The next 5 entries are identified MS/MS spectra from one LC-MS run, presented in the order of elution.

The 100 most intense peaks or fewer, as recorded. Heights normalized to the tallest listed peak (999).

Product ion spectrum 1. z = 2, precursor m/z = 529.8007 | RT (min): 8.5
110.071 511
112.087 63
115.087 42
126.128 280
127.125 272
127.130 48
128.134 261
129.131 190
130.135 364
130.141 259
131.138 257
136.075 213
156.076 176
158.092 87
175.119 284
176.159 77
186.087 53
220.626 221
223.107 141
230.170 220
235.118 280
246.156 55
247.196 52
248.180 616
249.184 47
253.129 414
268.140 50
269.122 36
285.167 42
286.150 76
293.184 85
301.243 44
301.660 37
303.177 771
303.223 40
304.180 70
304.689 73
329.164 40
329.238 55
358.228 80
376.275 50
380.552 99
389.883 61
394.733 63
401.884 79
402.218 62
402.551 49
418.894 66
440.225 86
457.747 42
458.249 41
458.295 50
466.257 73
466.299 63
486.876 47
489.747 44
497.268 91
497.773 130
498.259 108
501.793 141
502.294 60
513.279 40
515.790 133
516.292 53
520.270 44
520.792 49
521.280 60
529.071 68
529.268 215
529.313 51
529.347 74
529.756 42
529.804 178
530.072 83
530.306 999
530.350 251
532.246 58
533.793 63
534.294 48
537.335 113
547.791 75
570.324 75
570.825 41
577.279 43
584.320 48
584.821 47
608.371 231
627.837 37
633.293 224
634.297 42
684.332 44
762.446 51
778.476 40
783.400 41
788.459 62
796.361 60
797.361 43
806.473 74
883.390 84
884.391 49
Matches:
1) (tmt)-VHAAPTPH [firm, 98%]
Elemental formula: C45[13C]4H76N13[15N]O12
Theoretical neutral mass: 1057.5872 Da
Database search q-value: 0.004
Organism: Oceanidesulfovibrio marinus
Specificity: one end was not made by the enzyme
Assigned peaks: 110.071 [imm(H)]; 253.129 [y2]; 130.135 [tag reporter]; 235.118 [y2-H2O]; 126.128 [tag reporter]; 127.125 [tag reporter]; 128.134 [tag reporter]; 130.141 [tag reporter]; 131.138 [tag reporter]; 608.371 [b4]; 230.170 [whole tag]; 129.131 [tag reporter]; 529.804 [precursor²⁺]; 156.076 [y1]; 537.335 [b3]; 806.473 [b6]; 304.689 [b4²⁺]; 394.733 [b6-H2O²⁺]; 466.299 [b2]; 788.459 [b6-H2O]; 329.238 [b1]; 520.792 [precursor-H2O²⁺]; 127.130 [tag reporter]; 301.243 [a1]; 778.476 [a6]

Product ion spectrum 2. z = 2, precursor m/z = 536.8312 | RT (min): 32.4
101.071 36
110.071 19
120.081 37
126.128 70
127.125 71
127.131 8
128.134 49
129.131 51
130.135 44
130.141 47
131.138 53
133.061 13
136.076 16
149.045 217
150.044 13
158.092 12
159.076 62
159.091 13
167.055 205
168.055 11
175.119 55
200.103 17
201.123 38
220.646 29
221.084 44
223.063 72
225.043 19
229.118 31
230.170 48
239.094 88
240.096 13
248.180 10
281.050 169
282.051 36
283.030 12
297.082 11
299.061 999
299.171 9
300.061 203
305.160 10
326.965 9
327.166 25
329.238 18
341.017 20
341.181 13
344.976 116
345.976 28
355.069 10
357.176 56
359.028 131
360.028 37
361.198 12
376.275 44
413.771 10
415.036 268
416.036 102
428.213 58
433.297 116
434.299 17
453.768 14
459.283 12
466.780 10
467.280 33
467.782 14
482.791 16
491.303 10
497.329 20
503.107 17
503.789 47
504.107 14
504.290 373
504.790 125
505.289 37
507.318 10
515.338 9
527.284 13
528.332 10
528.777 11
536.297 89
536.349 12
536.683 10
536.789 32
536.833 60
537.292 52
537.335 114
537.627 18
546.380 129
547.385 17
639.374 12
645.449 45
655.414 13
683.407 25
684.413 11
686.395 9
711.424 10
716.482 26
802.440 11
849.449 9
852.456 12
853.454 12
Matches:
1) DLQAVIGK(tmt) [good, 90%]
Elemental formula: C45[13C]4H86N11[15N]O14
Theoretical neutral mass: 1071.6491 Da
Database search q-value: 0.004
Organism: Oceanidesulfovibrio marinus
Assigned peaks: 546.380 [y3]; 433.297 [y2]; 127.125 [tag reporter]; 126.128 [tag reporter]; 536.833 [precursor²⁺]; 428.213 [b4]; 357.176 [b3]; 131.138 [tag reporter]; 129.131 [tag reporter]; 128.134 [tag reporter]; 230.170 [whole tag]; 130.141 [tag reporter]; 645.449 [y4]; 376.275 [y1]; 130.135 [tag reporter]; 201.123 [a2]; 101.071 [imm(Q)]; 229.118 [b2]; 716.482 [y5]; 434.299 [y2 iso1]; 547.385 [y3 iso1]; 527.284 [b5]; 127.131 [tag reporter]

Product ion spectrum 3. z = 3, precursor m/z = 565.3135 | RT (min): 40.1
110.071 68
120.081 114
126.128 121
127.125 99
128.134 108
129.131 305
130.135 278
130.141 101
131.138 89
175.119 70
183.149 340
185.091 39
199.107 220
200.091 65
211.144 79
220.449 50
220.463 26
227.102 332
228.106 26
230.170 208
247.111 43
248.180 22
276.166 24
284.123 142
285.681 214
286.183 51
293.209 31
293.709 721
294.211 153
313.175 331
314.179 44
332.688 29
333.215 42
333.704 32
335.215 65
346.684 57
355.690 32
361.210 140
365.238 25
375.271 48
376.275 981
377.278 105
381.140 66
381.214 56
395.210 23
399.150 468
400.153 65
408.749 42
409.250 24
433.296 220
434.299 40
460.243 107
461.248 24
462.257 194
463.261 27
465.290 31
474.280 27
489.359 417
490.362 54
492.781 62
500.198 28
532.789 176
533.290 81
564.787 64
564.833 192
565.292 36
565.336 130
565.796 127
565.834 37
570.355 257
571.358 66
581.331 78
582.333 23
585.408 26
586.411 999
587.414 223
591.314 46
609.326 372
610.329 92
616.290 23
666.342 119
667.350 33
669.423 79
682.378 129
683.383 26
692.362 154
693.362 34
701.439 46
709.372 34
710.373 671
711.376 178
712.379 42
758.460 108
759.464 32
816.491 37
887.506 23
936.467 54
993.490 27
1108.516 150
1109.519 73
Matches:
1) (tmt)-MTFTPEGDPIK(tmt) [firm, 99%]
Elemental formula: C71[13C]8H126N14[15N]2O22S
Theoretical neutral mass: 1692.9162 Da
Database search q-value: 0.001
Organism: Oceanidesulfovibrio marinus
Specificity: one end was not made by the enzyme
Assigned peaks: 586.411 [y3]; 376.275 [y1]; 293.709 [y3²⁺]; 710.373 [b4]; 399.150 [int. PEGD]; 489.359 [y2]; 609.326 [b3]; 183.149 [int. PI-CO]; 227.102 [int. PE]; 129.131 [tag reporter]; 130.135 [tag reporter]; 587.414 [y3 iso1]; 199.107 [int. TP]; 230.170 [whole tag]; 462.257 [b2]; 711.376 [b4 iso1]; 692.362 [b4-H2O]; 294.211 [y3²⁺ iso1]; 1108.516 [b8]; 284.123 [int. PEG]; 361.210 [b1]; 682.378 [a4]; 126.128 [tag reporter]; 120.081 [imm(F)]; 128.134 [tag reporter]; 758.460 [y5]; 377.278 [y1 iso1]; 130.141 [tag reporter]; 127.125 [tag reporter]; 610.329 [b3 iso1]; 131.138 [tag reporter]; 211.144 [int. PI]; 581.331 [a3]; 1109.519 [b8 iso1]; 400.153 [int. PEGD iso1]; 492.781 [y7²⁺]; 490.362 [y2 iso1]; 936.467 [b6]; 591.314 [b3-H2O]; 701.439 [y4]; 712.379 [b4 iso2]; 333.215 [a1]; 693.362 [b4-H2O iso1]; 759.464 [y5 iso1]; 993.490 [b7]; 463.261 [b2 iso1]; 683.383 [a4 iso1]; 228.106 [int. PE iso1]; 582.333 [a3 iso1]; 887.506 [y6]

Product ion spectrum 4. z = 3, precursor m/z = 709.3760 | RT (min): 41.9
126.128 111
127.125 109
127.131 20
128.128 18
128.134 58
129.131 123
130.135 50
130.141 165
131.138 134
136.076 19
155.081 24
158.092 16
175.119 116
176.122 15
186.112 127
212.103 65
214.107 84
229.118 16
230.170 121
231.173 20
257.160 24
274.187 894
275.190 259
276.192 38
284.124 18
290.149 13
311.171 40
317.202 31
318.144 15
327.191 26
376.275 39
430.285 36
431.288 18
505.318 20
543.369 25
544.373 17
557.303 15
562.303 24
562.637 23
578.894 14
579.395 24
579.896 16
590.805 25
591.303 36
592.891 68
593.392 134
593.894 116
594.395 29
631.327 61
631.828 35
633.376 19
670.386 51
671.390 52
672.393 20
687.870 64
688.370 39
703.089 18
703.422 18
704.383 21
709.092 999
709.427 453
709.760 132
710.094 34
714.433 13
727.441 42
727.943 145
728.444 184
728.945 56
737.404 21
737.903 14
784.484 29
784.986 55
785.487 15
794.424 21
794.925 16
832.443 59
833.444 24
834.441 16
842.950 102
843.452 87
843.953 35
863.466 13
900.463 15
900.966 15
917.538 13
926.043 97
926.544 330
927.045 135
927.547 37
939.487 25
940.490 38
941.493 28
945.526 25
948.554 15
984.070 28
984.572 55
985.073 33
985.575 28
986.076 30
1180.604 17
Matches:
1) (tmt)-METIQIPGYTEQEK(tmt) with an M+1 precursor [good, 90%]
Elemental formula: C88[13C]8H155N19[15N]2O30S
Theoretical neutral mass: 2124.1179 Da
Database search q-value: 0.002
Organism: Oceanidesulfovibrio marinus
Assigned peaks: 130.141 [tag reporter]; 131.138 [tag reporter]; 129.131 [tag reporter]; 230.170 [whole tag]; 126.128 [tag reporter]; 127.125 [tag reporter]; 832.443 [b5]; 128.134 [tag reporter]; 130.135 [tag reporter]; 376.275 [y1]; 591.303 [b3]; 590.805 [y8²⁺]; 945.526 [b6]; 833.444 [b5 iso1]; 704.383 [b4]; 505.318 [y2]; 127.131 [tag reporter]; 231.173 [whole tag iso1]; 136.076 [imm(Y)]; 633.376 [y3]; 128.128 [tag reporter]; 1180.604 [y8]; 834.441 [b5 iso2]; 863.466 [y5]; 917.538 [a6]

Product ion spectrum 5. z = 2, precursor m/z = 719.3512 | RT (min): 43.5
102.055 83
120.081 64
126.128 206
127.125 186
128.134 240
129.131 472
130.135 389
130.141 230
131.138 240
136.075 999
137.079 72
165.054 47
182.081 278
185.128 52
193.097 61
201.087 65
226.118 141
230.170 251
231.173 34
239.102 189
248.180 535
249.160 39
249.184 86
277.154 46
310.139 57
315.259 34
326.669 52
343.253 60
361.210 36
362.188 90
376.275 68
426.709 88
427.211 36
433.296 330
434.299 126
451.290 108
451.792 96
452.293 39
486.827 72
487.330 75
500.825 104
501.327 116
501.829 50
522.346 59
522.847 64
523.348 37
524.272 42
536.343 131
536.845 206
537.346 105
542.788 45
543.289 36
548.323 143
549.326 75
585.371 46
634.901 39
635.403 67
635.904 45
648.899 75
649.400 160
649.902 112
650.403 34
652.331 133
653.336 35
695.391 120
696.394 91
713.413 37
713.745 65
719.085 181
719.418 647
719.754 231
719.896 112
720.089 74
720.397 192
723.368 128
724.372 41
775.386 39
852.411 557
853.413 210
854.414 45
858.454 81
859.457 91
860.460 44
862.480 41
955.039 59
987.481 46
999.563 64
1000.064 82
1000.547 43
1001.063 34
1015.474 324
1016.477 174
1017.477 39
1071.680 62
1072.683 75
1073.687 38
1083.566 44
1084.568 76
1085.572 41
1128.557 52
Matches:
1) (tmt)-MYQAEYLAGY [firm, 99%]
Elemental formula: C64[13C]4H97N12[15N]O19S
Theoretical neutral mass: 1436.6849 Da
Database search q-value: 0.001
Specificity: one end was not made by the enzyme
Assigned peaks: 136.075 [imm(Y)]; 852.411 [b5]; 129.131 [tag reporter]; 130.135 [tag reporter]; 1015.474 [b6]; 182.081 [y1]; 230.170 [whole tag]; 131.138 [tag reporter]; 128.134 [tag reporter]; 130.141 [tag reporter]; 853.413 [b5 iso1]; 126.128 [tag reporter]; 239.102 [y2]; 127.125 [tag reporter]; 1016.477 [b6 iso1]; 652.331 [b3]; 723.368 [b4]; 102.055 [imm(E)]; 137.079 [imm(Y) iso1]; 310.139 [y3]; 1128.557 [b7]; 987.481 [a6]; 854.414 [b5 iso2]; 524.272 [b2]; 724.372 [b4 iso1]; 1017.477 [b6 iso2]; 361.210 [b1]; 653.336 [b3 iso1]; 231.173 [whole tag iso1]

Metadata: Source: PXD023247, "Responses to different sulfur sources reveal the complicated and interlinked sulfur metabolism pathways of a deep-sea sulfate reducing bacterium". The sample was sourced from Oceanidesulfovibrio marinus. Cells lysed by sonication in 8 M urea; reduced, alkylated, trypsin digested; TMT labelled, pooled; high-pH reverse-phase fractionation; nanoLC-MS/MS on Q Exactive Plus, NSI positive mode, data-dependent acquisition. Sample conditions: run type: fraction series; strain: CS1; material: cells. Proteins were subjected to digestion with trypsin. The instrument in this experiment was Q Exactive Plus; ions were fragmented by HCD.